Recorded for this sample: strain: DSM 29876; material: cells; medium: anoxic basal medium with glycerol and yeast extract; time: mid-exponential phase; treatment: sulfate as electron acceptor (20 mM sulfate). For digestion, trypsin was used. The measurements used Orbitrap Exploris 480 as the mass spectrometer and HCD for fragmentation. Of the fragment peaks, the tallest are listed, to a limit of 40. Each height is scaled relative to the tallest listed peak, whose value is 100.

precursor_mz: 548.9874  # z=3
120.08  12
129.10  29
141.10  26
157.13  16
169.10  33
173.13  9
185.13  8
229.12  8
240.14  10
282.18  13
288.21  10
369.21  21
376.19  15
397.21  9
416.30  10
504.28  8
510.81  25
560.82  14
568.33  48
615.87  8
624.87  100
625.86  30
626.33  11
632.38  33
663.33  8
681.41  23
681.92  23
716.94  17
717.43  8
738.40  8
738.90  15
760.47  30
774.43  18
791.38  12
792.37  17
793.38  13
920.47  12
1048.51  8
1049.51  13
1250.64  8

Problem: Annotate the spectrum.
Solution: {"624.87": "y_10^2", "568.33": "y_9^2", "632.38": "y_5", "760.47": "y_6", "129.10": "y_1-H2O", "510.81": "y_8^2", "681.92": "y_11^2 isotope", "681.41": "y_11^2", "369.21": "a_4", "716.94": "y_12^2", "157.13": "internal-AI-CO", "376.19": "internal-LDF", "120.08": "immonium F", "416.30": "y_3", "397.21": "b_4", "229.12": "internal-LD", "185.13": "internal-AI", "504.28": "internal-DFIK", "615.87": "y_10-H2O^2"}

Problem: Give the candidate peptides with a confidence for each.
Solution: [Gln->pyro-Glu]-QTAILDFIKSEIRK 0.99

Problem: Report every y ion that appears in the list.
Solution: y3, y5, y6, y8, y9, y10, y11 and y12.

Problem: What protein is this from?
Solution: LexA repressor (lexA, A0A8S0WPI3), residues 9 to 22.

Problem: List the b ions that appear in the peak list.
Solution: b4.

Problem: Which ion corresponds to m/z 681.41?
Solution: m/z 681.41 is identified as y_11^2, representing the last 11 residues (ILDFIKSEIRK), charge 2+.